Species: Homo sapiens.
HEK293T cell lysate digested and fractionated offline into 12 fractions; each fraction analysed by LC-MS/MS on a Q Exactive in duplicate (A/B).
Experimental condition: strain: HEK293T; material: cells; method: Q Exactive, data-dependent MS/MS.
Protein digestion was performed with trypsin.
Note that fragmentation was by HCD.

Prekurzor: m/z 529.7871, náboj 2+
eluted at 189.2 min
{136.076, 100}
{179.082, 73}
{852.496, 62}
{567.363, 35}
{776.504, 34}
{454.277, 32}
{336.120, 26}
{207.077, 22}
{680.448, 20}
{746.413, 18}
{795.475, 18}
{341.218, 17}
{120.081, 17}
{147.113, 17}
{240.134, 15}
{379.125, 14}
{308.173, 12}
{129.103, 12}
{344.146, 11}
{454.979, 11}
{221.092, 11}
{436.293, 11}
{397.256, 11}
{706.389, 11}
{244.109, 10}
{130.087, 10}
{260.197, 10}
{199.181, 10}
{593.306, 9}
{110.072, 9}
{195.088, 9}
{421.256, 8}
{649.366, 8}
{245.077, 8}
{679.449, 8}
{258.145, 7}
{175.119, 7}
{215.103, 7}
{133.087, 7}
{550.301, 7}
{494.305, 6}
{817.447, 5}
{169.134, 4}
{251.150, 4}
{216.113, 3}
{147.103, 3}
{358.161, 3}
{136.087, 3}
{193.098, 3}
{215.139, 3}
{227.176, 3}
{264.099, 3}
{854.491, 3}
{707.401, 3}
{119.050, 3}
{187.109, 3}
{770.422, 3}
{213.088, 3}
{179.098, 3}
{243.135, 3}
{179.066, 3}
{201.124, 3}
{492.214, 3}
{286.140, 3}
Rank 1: [Carbamyl]-YGDLLGHLK (very high, 99%)
PTMs: carbamylation on the N-terminus
Intensity explained: 61%
Protein match: Bis(monoacylglycero)phosphate synthase CLN5 (CLN5, O75503)
Location: 106-114
Protein's organism: Homo sapiens
Measured neutral mass: 1057.560 Da
Residues whose order the peaks leave open: none
Explained peaks: 147.113 is y1, 260.197 is y2, 397.256 is y3, 454.277 is y4, 567.363 is y5, 680.448 is y6, 795.475 is y7, 852.496 is y8, 207.077 is b1, 264.099 is b2, 379.125 is b3, 492.214 is b4, 129.103 is y1-H2O, 130.087 is y1-NH3, 179.082 is a1, 195.088 is internal GH, 199.181 is internal LL-CO, 227.176 is internal LL, 251.150 is internal HL, 286.140 is internal GDL, 308.173 is internal LGH, 421.256 is internal LLGH, 110.072 is imm. H, 136.076 is imm. Y